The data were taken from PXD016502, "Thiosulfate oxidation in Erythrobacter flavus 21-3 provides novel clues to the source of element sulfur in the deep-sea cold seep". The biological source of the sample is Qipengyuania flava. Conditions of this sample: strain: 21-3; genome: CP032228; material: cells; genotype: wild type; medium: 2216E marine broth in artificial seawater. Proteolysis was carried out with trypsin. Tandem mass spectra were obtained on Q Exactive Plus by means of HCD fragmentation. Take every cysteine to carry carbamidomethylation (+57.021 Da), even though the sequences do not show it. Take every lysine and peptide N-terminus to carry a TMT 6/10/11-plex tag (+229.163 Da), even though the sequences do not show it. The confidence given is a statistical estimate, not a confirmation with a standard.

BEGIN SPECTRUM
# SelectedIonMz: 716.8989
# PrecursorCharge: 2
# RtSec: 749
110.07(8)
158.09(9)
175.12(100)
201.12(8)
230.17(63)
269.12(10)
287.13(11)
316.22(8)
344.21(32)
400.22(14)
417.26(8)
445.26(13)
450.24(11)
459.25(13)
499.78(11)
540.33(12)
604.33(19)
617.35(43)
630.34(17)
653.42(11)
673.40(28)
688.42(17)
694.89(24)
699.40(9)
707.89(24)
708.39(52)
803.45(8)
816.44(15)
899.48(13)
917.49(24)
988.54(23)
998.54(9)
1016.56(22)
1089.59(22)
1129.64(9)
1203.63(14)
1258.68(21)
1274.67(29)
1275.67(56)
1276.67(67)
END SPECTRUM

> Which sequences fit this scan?
NTGQSVTVIER
Estimated probability: 0.99

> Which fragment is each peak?
158.09 y1-NH3 | 175.12 y1 | 201.12 VT internal | 230.17 cleaved tag | 287.13 y2-NH3 | 316.22 a1 | 344.21 b1 | 400.22 y3-NH3 | 445.26 b2 | 630.34 b4 | 699.40 y6-NH3 | 707.89 parent-H2O++ | 708.39 parent-NH3++ | 803.45 y7 | 816.44 b6 | 899.48 b7-H2O | 917.49 b7 | 988.54 y9 | 998.54 b8-H2O | 1016.56 b8 | 1089.59 y10 | 1129.64 b9 | 1258.68 b10

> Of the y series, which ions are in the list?
y1, y7, y9 and y10.